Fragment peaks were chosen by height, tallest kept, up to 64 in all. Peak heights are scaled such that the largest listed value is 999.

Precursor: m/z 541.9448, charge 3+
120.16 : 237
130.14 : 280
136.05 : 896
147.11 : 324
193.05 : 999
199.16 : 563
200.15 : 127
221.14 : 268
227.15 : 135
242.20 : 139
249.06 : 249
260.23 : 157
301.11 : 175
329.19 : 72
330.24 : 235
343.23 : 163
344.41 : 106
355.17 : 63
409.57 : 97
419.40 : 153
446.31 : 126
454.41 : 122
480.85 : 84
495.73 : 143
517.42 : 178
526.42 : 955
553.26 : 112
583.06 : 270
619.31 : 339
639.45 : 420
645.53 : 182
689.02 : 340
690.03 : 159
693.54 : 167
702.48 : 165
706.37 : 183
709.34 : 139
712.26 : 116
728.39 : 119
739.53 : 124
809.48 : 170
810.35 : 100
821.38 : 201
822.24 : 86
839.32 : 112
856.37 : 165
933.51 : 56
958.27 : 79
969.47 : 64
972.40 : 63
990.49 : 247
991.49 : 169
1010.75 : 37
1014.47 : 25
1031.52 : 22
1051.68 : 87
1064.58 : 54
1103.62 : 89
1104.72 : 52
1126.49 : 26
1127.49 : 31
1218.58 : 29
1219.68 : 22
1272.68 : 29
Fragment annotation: 130.14 y1-NH3; 136.05 imm Y; 147.11 y1; 193.05 a2; 221.14 b2; 242.20 y2-H2O; 260.23 y2; 446.31 y3; 495.73 y8++; 645.53 y11++; 693.54 y12-H2O++; 702.48 y12++; 739.53 b13++; 933.51 y7; 972.40 y8-H2O; 990.49 y8; 991.49 y8 isotope; 1103.62 y9; 1104.72 y9 isotope; 1218.58 y10; 1219.68 y10 isotope; 1272.68 y11-NH3
Interpretation: GYNADIGDKMIWLK, high
PTMs: none
Bonds covered: 9 of 13
Observed mass: 1622.813 Da
Stretches of unproven order: G1-Y2, D8-I11

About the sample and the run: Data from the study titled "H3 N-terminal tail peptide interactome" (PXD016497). The material is from Xenopus laevis. Sample conditions: material: egg extract; extract: biotinylated H3.3 N-terminal tail peptide pull-down, streptavidin beads. Protein cleavage by trypsin. MS instrument: Orbitrap Fusion | fragmentation: HCD. Fragment tolerance: 0.5 m/z.